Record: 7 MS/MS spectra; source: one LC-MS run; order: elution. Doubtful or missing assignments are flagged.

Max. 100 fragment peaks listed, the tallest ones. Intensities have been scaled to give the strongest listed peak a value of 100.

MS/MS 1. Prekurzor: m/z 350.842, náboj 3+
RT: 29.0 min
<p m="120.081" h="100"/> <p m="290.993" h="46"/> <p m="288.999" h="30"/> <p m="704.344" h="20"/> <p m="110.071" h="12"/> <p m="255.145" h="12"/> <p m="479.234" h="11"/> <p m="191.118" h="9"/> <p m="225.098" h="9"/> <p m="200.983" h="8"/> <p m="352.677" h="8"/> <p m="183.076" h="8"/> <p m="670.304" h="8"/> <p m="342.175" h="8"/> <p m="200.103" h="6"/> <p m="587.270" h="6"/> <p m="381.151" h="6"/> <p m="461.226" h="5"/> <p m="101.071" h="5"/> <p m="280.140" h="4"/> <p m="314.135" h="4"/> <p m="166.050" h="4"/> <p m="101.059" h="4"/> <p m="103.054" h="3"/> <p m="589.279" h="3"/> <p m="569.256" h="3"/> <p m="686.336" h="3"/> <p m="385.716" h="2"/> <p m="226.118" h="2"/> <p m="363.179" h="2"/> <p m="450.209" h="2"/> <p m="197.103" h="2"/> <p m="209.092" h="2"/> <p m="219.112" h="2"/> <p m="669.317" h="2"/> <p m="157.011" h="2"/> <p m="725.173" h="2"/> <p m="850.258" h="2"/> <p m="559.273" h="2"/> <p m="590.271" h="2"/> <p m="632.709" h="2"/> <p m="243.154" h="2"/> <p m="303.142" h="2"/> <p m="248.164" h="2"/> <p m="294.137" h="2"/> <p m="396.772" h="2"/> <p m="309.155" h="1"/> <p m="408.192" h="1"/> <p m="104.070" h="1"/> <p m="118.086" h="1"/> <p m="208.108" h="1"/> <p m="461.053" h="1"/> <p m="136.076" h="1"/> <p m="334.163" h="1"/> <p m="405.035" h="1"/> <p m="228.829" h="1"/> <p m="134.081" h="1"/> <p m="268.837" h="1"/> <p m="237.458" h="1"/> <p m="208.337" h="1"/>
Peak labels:
* 101.071 = Q immonium
* 110.071 = H immonium
* 118.086 = y1
* 120.081 = F immonium
* 191.118 = a2
* 197.103 = int. HS-CO
* 200.103 = int. AQ
* 219.112 = b2
* 225.098 = int. HS
* 226.118 = int. QP
* 255.145 = y2
* 342.175 = y3
* 352.677 = y6^2
* 363.179 = int. PQH
* 408.192 = y7-NH3^2
* 450.209 = int. PQHS
* 461.226 = y4-H2O
* 479.234 = y4
* 587.270 = int. PQHSH
* 589.279 = y5-H2O
* 590.271 = y5-NH3
* 686.336 = y6-H2O
* 704.344 = y6
Rank 1: FAQPQHSHV (0.98)

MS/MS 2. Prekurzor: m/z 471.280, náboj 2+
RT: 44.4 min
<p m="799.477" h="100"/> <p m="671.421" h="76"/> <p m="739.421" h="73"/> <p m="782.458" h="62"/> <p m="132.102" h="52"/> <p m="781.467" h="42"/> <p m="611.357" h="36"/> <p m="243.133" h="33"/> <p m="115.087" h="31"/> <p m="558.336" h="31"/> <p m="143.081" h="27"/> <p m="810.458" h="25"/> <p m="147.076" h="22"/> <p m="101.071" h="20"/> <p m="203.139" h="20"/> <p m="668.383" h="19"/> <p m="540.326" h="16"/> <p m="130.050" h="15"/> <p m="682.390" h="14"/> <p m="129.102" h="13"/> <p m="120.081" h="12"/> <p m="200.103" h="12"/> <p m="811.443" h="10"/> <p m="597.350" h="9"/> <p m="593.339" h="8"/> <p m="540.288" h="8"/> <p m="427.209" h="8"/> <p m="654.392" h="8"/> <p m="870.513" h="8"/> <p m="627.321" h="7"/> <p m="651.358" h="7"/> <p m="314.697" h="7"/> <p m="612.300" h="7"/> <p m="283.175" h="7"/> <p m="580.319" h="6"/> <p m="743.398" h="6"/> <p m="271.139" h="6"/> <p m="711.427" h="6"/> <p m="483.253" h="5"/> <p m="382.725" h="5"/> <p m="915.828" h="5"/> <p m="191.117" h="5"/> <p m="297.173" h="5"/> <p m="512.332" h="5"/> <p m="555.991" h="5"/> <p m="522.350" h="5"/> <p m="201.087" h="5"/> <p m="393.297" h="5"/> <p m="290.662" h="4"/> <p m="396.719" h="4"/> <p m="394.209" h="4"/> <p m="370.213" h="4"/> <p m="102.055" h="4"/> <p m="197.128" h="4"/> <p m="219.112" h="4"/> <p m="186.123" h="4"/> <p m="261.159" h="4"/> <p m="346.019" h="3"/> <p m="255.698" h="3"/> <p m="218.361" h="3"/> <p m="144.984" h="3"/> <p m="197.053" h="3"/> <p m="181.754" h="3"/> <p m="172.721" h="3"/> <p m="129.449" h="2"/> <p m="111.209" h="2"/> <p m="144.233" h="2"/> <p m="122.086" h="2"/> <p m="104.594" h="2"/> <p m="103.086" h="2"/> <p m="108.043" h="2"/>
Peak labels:
* 101.071 = Q immonium
* 115.087 = a2
* 132.102 = y1
* 143.081 = b2
* 200.103 = int. AQ
* 203.139 = y2
* 271.139 = b3
* 370.213 = b7^2
* 512.332 = a5
* 540.326 = b5
* 558.336 = y5
* 611.357 = b6
* 654.392 = y6-NH3
* 671.421 = y6
* 711.427 = a7
* 739.421 = b7
* 782.458 = y7-NH3
* 799.477 = y7
* 810.458 = b8
* 870.513 = y8
Rank 1: AAQLRAQAL (0.98)

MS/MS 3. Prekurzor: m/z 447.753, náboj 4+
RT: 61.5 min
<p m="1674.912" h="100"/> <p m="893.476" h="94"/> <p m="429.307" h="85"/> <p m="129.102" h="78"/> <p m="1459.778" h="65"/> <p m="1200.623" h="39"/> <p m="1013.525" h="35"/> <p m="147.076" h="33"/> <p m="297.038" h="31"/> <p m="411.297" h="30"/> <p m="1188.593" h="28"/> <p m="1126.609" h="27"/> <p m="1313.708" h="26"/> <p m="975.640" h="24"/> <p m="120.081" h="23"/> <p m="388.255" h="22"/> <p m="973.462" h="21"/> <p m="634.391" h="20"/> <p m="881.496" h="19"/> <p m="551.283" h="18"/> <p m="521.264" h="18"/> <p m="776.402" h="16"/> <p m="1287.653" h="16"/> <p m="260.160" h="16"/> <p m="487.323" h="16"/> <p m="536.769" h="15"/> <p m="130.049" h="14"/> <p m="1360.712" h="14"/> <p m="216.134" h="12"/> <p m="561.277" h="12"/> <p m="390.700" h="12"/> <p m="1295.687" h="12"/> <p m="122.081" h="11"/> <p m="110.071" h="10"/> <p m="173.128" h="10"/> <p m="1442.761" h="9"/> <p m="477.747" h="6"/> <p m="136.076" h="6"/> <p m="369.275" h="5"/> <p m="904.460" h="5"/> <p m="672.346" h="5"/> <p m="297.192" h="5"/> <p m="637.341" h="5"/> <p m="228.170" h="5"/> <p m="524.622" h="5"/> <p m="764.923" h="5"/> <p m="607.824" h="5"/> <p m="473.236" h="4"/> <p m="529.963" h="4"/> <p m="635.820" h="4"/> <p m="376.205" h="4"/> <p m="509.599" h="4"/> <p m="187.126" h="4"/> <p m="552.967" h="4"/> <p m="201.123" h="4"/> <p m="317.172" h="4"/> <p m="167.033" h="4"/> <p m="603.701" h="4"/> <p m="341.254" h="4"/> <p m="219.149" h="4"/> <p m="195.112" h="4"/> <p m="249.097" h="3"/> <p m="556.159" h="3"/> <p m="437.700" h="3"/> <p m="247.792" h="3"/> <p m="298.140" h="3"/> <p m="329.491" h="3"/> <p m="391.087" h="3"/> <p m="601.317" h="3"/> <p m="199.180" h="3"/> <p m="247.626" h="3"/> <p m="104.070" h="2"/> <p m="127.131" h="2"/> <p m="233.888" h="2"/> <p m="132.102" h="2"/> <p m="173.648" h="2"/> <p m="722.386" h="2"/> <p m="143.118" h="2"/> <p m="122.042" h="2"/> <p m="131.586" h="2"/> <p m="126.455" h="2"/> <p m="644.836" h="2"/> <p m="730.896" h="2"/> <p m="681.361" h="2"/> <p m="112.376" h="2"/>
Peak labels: none made
Rank 1: unknown

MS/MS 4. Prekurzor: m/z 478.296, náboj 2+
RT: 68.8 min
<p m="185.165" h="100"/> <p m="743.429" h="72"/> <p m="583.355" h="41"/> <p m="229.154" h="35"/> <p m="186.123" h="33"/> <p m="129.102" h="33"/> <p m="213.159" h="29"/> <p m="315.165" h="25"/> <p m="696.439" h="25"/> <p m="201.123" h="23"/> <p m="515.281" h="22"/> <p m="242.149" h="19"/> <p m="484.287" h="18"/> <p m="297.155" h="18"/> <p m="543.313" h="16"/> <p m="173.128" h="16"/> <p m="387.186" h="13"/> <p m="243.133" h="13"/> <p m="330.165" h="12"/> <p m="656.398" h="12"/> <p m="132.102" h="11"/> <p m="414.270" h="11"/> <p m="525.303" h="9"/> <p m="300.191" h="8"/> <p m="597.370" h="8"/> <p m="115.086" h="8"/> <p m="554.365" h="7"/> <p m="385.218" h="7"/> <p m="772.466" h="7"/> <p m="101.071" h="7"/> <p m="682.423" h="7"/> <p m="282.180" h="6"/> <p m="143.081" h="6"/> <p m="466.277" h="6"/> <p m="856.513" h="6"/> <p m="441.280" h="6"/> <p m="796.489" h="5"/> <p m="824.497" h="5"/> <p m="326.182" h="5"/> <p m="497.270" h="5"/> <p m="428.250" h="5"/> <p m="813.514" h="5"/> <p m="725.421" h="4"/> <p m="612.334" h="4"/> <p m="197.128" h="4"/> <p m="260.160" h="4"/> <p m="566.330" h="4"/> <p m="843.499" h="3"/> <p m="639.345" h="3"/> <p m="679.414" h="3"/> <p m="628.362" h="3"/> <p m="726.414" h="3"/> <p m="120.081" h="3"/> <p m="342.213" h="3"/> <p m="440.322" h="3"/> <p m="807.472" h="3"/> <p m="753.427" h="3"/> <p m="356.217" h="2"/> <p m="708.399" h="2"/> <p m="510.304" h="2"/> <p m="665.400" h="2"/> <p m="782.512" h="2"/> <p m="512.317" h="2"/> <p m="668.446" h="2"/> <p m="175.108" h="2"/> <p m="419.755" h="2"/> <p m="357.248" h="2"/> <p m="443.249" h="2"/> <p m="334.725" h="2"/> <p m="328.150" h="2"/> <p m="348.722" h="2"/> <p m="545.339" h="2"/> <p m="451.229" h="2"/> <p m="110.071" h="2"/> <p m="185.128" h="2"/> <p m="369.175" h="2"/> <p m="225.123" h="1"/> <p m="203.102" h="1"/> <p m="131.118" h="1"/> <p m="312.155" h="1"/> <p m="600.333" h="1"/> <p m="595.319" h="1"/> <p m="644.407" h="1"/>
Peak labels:
* 132.102 = y1
* 173.128 = int. IS-CO
* 185.165 = a2
* 186.123 = int. GK
* 201.123 = int. IS
* 213.159 = b2
* 225.123 = int. LE-H2O
* 229.154 = y2
* 243.133 = int. LE
* 282.180 = b3-H2O
* 297.155 = int. EGK-H2O
* 300.191 = b3
* 312.155 = int. SLE-H2O
* 315.165 = int. EGK
* 330.165 = int. SLE
* 357.248 = y3
* 387.186 = int. SLEG
* 414.270 = y4
* 419.755 = y8-H2O^2
* 428.250 = int. LEGK
* 443.249 = int. ISLE
* 525.303 = y5-H2O
* 543.313 = y5
* 656.398 = y6
* 725.421 = y7-H2O
* 743.429 = y7
* 856.513 = y8
Rank 1: VISLEGKPL (0.99)

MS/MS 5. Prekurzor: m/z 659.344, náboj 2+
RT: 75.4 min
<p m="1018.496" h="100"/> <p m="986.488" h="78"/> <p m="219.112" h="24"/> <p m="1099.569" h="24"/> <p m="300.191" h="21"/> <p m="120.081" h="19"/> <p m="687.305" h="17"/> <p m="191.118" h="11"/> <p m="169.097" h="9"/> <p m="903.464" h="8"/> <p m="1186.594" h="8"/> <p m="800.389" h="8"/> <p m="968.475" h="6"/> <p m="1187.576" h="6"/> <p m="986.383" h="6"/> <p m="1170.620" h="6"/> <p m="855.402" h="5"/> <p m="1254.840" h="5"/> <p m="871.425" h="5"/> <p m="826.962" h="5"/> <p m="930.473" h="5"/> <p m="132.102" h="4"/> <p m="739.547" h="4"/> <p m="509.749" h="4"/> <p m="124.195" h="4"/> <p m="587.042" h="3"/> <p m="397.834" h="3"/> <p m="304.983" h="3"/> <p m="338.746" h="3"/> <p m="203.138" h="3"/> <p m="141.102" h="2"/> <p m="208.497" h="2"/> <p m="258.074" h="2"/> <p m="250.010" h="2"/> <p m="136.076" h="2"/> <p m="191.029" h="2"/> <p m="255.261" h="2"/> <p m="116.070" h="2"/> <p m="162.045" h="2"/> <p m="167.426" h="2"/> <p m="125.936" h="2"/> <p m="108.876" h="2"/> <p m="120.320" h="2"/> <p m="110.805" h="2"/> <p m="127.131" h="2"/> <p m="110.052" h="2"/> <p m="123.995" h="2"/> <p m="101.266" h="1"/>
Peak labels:
* 120.081 = F immonium
* 132.102 = y1
* 141.102 = int. PA-CO
* 169.097 = int. PA
* 191.118 = a2
* 203.138 = y2
* 219.112 = b2
* 300.191 = y3
* 509.749 = b10^2
* 903.464 = b9
* 968.475 = y10-H2O
* 986.488 = y10
* 1018.496 = b10
* 1099.569 = y11
* 1170.620 = y12
* 1186.594 = b12
Rank 1: FAIGSAREADPAL (0.98)

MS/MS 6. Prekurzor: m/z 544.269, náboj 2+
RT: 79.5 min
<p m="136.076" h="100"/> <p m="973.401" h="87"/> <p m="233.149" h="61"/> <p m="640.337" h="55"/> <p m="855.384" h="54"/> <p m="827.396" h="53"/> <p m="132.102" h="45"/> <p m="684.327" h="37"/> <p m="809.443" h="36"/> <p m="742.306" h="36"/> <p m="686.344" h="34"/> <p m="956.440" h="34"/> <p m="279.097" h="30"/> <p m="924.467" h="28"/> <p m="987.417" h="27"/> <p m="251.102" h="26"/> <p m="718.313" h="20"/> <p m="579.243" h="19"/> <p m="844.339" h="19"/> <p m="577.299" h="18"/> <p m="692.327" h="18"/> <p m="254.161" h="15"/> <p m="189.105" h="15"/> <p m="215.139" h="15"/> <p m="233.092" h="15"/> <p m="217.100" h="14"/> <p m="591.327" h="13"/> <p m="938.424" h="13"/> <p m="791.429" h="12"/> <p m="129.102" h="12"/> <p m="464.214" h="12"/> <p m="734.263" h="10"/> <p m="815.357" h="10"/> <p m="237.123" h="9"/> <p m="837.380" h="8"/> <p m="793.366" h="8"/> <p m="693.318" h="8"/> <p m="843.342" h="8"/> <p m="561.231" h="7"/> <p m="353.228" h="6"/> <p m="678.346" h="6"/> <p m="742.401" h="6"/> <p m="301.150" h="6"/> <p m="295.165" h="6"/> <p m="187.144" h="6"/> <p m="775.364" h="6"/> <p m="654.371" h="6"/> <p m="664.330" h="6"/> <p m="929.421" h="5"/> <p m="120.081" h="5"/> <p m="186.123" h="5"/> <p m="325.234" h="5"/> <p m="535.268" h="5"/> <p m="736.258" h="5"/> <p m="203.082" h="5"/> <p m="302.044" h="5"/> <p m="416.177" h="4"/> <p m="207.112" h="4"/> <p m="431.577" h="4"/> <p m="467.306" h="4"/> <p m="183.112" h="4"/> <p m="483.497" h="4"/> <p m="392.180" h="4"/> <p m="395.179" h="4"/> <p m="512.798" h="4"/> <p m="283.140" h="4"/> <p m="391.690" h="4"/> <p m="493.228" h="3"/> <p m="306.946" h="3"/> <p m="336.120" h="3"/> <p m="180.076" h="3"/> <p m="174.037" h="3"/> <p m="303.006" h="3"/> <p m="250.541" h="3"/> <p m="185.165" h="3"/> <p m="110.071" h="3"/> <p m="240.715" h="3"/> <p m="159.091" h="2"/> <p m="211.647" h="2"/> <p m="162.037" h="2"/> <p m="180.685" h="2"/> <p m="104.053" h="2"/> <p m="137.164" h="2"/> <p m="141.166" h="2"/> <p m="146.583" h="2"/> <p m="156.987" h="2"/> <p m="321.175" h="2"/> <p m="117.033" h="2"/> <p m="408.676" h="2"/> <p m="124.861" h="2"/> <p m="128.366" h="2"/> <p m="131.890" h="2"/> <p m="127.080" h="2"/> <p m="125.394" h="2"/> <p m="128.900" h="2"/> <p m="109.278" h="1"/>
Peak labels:
* 132.102 = y1
* 136.076 = Y immonium
* 186.123 = int. GK
* 215.139 = y2-H2O
* 233.149 = y2
* 251.102 = a2
* 279.097 = b2
* 301.150 = int. DGK
* 336.120 = b3
* 392.180 = int. DYL
* 416.177 = int. DGKD
* 464.214 = b4
* 493.228 = int. DYLT
* 535.268 = prec-H2O^2
* 561.231 = b5-H2O
* 579.243 = b5
* 742.306 = b6
* 791.429 = y7-H2O
* 809.443 = y7
* 827.396 = a7
* 837.380 = b7-H2O
* 855.384 = b7
* 924.467 = y8
* 938.424 = b8-H2O
* 956.440 = b8
Rank 1: YDGKDYLTL (0.98)

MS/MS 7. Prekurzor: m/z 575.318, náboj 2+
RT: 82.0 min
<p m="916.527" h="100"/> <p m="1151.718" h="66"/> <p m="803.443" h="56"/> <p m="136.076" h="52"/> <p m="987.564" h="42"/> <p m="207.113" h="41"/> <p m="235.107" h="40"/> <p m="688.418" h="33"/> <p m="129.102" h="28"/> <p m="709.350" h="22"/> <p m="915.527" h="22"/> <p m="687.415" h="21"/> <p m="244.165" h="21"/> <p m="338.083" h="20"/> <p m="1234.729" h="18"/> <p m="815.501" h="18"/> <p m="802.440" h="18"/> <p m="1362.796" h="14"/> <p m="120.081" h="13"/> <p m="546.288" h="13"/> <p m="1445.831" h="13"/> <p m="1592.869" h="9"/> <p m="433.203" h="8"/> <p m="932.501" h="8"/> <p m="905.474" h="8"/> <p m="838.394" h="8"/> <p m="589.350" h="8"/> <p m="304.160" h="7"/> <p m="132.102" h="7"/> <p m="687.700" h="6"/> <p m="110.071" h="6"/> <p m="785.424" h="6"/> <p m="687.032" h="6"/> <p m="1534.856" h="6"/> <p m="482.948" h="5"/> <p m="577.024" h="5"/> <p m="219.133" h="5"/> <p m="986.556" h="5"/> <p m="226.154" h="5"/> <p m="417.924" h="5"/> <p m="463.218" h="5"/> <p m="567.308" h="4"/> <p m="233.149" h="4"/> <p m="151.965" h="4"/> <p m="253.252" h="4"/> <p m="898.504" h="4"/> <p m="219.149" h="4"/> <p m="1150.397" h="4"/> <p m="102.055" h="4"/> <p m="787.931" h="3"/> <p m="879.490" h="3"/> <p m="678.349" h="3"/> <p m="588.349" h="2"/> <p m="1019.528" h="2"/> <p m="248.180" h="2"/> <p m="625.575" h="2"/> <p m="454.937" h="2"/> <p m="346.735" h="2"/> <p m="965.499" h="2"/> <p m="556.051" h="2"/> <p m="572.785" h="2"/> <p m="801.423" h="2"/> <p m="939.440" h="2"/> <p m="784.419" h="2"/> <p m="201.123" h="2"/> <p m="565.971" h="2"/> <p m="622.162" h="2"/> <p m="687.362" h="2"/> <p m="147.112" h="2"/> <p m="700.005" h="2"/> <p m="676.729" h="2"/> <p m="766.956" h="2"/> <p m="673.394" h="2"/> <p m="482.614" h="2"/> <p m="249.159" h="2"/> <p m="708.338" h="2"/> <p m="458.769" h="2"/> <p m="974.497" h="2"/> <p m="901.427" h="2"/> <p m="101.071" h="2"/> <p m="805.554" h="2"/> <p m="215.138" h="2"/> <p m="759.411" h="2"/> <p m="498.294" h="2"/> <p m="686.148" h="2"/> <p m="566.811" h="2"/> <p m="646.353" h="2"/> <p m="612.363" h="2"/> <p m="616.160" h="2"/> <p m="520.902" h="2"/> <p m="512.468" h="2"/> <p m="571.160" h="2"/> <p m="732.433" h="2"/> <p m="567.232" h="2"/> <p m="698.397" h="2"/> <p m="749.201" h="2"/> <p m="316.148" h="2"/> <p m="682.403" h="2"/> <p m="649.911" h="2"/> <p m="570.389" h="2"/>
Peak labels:
* 132.102 = y1
* 136.076 = Y immonium
* 201.123 = y2-H2O
* 207.113 = a2
* 219.133 = y2
* 235.107 = b2
* 316.148 = y3-NH3
* 463.218 = b4
* 588.349 = y5
* 687.415 = y6
* 785.424 = y7-NH3
* 802.440 = y7
* 898.504 = y8-NH3
* 915.527 = y8
* 986.556 = y9
Rank 1: YALDVRVNSL (0.98)

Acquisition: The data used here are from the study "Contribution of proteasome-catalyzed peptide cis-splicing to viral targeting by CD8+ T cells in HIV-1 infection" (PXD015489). Organism: Homo sapiens. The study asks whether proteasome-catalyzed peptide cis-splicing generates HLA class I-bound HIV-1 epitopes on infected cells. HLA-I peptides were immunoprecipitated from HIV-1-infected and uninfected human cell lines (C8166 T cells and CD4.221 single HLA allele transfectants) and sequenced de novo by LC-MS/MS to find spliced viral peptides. Cells lysed, HLA-I complexes immunoprecipitated with W6/32, peptides acid-eluted, RP-HPLC fractionated (odd/even pools without beta2-microglobulin), label-free LC-MS/MS on Orbitrap Fusion Lumos with de novo sequencing. Sample details: strain: CD4.221 HLA-C*03:03 transfectant; material: B cell line cells; treatment: HIV-1 NL4-3 infection; extract: HLA class I-bound peptides (W6/32 immunoprecipitation). Note that the peptides were measured with no protease digestion. These spectra were measured on Orbitrap Fusion Lumos.